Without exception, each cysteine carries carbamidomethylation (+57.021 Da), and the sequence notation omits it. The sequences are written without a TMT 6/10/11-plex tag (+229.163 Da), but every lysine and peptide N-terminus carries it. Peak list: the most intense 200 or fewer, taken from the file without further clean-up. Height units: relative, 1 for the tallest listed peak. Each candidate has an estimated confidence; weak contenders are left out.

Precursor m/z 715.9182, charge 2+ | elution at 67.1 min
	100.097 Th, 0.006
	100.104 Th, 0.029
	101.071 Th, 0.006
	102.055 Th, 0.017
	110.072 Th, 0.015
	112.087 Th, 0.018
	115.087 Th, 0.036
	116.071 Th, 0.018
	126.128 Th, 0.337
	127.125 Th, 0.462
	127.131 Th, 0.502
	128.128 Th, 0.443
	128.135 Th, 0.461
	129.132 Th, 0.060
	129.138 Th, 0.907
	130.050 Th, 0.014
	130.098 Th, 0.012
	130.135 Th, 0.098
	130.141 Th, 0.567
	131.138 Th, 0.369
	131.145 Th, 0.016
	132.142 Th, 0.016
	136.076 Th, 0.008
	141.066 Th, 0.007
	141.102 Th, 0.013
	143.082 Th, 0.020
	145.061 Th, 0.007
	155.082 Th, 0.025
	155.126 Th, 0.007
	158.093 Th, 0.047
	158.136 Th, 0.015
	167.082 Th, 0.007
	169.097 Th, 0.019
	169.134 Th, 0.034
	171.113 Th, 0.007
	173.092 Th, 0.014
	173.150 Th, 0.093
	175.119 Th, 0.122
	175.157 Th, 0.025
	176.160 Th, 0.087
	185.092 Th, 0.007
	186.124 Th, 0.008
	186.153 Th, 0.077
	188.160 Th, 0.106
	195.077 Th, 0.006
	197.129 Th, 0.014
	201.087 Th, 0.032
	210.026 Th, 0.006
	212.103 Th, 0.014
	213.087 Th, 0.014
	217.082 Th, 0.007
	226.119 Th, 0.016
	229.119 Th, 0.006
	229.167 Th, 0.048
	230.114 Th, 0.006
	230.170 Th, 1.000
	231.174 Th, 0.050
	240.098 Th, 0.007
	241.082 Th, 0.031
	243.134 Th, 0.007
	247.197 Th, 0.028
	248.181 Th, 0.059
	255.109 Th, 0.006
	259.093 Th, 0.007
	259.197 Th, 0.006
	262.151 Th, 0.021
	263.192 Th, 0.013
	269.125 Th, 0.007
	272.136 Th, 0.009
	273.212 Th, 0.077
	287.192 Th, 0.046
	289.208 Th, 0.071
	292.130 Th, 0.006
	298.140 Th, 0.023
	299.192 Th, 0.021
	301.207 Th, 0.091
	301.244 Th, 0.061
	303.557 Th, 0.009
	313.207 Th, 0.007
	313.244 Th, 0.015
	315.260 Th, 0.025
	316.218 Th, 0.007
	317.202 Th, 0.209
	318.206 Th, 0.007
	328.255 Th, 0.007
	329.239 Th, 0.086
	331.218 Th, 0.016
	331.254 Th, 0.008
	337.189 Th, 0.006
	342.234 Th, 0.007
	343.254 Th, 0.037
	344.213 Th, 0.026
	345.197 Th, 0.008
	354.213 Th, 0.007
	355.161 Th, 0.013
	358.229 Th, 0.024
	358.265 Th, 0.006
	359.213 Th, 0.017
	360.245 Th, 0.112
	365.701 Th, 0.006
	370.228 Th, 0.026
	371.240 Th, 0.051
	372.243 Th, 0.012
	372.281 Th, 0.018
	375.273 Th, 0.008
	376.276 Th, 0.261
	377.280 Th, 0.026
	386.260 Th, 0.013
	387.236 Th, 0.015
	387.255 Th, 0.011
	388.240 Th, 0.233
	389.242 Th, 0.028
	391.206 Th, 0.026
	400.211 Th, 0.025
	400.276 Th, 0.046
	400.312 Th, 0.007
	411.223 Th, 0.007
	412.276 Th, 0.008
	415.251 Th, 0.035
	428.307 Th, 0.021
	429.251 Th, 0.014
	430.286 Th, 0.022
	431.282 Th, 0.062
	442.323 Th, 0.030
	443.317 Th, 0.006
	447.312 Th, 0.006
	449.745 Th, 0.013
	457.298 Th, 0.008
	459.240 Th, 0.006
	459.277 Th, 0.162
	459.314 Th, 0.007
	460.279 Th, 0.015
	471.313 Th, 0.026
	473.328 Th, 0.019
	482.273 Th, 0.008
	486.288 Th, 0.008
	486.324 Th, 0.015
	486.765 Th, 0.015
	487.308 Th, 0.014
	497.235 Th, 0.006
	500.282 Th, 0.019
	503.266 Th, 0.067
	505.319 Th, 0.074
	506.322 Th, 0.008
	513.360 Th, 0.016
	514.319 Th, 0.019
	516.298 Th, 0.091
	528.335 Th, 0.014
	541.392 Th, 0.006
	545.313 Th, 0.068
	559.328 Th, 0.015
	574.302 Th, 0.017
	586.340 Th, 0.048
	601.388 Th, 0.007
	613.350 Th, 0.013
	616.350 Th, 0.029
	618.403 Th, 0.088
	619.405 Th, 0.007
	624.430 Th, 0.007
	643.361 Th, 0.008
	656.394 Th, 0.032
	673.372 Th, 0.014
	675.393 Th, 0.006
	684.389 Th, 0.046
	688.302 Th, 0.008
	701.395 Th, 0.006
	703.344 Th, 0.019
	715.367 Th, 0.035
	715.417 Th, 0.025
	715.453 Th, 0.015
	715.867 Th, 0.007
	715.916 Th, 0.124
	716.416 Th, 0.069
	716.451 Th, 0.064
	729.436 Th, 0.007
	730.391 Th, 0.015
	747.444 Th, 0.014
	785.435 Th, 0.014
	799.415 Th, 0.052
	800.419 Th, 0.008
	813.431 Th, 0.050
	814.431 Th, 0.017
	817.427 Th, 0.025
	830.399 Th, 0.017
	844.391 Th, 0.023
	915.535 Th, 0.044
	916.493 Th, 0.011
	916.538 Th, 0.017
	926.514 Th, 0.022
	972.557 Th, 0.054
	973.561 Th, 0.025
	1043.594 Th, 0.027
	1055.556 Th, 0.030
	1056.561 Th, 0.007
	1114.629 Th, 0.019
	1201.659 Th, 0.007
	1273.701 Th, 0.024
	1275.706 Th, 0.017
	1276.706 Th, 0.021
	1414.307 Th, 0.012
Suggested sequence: SAAGPAELEK (99%)
Molecular formula: C57[13C]8H109N13[15N]2O20; Cleavages seen: 9 of 9; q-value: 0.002; Measured neutral mass: 1429.822 Da; Termini: one end was not made by the enzyme; Residues the ladder does not order: none
Labelled peaks:
  230.170 intact tag
  129.138 tag reporter
  130.141 tag reporter
  127.131 tag reporter
  127.125 tag reporter
  128.135 tag reporter
  128.128 tag reporter
  131.138 tag reporter
  126.128 tag reporter
  376.276 y1
  388.240 b2
  317.202 b1
  459.277 b3
  715.916 prec++
  360.245 a2
  130.135 tag reporter
  516.298 b4
  618.403 y3
  505.319 y2
  289.208 a1
  716.416 prec++ isotope
  431.282 a3
  129.132 tag reporter
  972.557 y7
  813.431 b7
  231.174 intact tag isotope
  684.389 b6
  915.535 y6
  656.394 a6
  1055.556 b9
  389.242 b2 isotope
  1043.594 y8
  370.228 b2-H2O
  377.280 y1 isotope
  973.561 y7 isotope
  298.140 internal-PAE
  926.514 b8
  1114.629 y9
  916.538 y6 isotope
  814.431 b7 isotope
  102.055 Imm-E
  226.119 internal-AGP
  132.142 tag reporter isotope
  131.145 tag reporter
  460.279 b3 isotope
  747.444 y4
  487.308 y2-H2O
  785.435 a7
  613.350 b5
  355.161 internal-GPAE
  506.322 y2 isotope
  318.206 b1 isotope
  1056.561 b9 isotope
  619.405 y3 isotope
  411.223 internal-PAEL
  729.436 y4-H2O
  358.265 y1-H2O

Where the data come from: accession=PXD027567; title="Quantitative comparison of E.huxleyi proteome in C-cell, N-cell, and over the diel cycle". The sample derives from Emiliania huxleyi. Digestion: trypsin. Note that the data were acquired on Q Exactive HF with HCD fragmentation.